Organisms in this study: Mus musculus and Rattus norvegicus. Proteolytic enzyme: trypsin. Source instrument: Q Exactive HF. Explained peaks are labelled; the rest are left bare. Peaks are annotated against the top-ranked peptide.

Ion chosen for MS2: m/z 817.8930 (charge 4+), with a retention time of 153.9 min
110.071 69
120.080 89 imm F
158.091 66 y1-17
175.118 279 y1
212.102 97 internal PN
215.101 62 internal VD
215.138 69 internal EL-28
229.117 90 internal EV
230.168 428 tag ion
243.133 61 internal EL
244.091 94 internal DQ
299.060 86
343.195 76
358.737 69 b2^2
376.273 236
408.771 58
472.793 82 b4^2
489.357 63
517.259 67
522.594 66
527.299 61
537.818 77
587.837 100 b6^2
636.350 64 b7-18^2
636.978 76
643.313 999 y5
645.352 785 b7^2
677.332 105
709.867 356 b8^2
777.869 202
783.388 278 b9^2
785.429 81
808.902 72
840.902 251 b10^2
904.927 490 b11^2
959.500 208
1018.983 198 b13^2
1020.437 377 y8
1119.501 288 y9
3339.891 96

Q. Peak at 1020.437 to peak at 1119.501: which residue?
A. Difference 99.064, in line with valine (V) (residue mass 99.068).

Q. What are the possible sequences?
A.
1) (+229.16)-K(+229.16)EVEETDEM(+15.99)DQVELVDFDPNQER	99%